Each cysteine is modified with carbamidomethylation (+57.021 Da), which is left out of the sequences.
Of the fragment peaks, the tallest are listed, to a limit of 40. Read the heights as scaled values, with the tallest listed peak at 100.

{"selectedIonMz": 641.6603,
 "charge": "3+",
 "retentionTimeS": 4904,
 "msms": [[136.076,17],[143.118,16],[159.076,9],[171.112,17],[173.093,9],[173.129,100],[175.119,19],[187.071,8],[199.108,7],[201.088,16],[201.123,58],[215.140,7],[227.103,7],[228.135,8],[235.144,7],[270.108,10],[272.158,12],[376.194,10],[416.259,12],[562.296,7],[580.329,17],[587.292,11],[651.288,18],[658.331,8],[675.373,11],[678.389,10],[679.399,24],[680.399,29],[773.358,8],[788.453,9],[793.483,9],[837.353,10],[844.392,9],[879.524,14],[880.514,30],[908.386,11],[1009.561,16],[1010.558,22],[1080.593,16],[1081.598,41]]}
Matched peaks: 136.08 (immonium Y), 143.12 (a2), 171.11 (b2), 175.12 (y1), 376.19 (y4), 587.29 (y7-64), 651.29 (y7), 675.37 (b6), 773.36 (y9-64), 788.45 (b7), 837.35 (y9), 844.39 (y10-64), 908.39 (y10)
Leading candidate: LGLEYVIVQADAGAM(ox)GGSR
How sure: fairly high
Mods: oxidation on M15
Measured neutral mass: 1921.959 Da

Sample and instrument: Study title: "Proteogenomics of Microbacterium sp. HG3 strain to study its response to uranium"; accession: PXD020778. The specimen is from Microbacterium sp. The sample: strain: HG3. The proteins underwent trypsin digestion. The instrument was Q Exactive HF.